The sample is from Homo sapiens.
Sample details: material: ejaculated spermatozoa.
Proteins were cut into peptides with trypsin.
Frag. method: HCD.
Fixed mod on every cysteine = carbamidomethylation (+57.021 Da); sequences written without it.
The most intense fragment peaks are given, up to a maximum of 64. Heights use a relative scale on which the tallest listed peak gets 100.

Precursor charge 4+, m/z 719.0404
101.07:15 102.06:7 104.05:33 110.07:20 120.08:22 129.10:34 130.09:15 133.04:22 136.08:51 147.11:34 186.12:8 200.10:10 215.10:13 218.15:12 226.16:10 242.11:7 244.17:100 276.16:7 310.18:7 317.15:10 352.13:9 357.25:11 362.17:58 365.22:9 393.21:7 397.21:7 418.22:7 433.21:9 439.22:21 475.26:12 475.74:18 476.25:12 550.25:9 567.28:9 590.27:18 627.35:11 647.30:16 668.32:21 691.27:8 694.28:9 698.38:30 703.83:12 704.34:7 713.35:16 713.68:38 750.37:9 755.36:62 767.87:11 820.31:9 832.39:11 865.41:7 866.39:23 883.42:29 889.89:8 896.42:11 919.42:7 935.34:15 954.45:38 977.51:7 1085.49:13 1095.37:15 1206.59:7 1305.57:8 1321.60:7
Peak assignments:
y1: 147.11
y2: 276.16
y3: 439.22
y4: 567.28
y5: 668.32
y6: 755.36
y7: 883.42
y8: 954.45
y9: 1085.49
y11: 1305.57
y16^2: 889.89
b2: 186.12
b6: 691.27
b7: 820.31
b8: 935.34
b9: 1095.37
y1-H2O: 129.10
y1-NH3: 130.09
y4-NH3: 550.25
y7-H2O: 865.41
y7-NH3: 866.39
y7-H2O^2: 433.21
int(AQ): 200.10
int(PGS): 242.11
int(QST): 317.15
int(MGY): 352.13
Imm-Q: 101.07
Imm-E: 102.06
Imm-M: 104.05
Imm-C(cam): 133.04
Imm-Y: 136.08
Ranked matches:
1) GKDTCEEDCPGSTMGYMAQSTQYEK, 0.99
Modifications: only the fixed ones; Formula: C115H177N31O47S4; Monoisotopic mass: 2872.1296 Da; Error: +1.0 ppm; Share of listed intensity explained: 51%; Protein's organism: Homo sapiens; Measured neutral mass: 2872.132 Da; Residues whose order the peaks leave open: G1-K2, D3-E6, P10-M14, G15-Y16